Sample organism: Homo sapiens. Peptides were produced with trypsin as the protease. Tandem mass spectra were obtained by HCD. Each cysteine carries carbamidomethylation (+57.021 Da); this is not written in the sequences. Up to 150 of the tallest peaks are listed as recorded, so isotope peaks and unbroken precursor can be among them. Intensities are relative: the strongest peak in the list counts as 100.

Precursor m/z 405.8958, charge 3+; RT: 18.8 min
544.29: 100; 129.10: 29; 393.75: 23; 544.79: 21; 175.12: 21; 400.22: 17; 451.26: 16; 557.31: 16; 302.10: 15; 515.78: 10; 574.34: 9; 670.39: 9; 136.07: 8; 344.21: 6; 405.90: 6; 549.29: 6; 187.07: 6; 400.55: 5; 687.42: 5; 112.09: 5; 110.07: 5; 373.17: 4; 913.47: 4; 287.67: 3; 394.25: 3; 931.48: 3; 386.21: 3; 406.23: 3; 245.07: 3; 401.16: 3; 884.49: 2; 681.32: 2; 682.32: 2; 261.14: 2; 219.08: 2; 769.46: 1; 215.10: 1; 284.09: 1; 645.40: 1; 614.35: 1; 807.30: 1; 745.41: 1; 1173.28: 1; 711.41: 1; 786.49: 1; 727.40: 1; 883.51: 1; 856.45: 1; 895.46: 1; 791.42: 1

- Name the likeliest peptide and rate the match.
  1. KGEDVLGSVRR (near certain)

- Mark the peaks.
  175.12: y1; 574.34: y5; 287.67: y5(2+); 687.42: y6; 344.21: y6(2+); 786.49: y7; 393.75: y7(2+); 451.26: y8(2+); 515.78: y9(2+); 544.29: y10(2+); 557.31: y5-NH3; 670.39: y6-NH3; 769.46: y7-NH3; 883.51: y8-H2O; 884.49: y8-NH3; 400.22: precursor-NH3(3+); 405.90: precursor(3+); 187.07: int GE; 215.10: int DV; 245.07: int ED; 284.09: int GED-H2O; 302.10: int GED; 401.16: int GEDV; 112.09: R-NH3 immonium; 394.25: y7(2+) M+1; 400.55: precursor-NH3(3+) M+1; 406.23: precursor(3+) M+1; 544.79: y10(2+) M+1

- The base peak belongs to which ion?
  m/z 544.29, ion y10(2+), the last 10 residues (GEDVLGSVRR), charge 2+.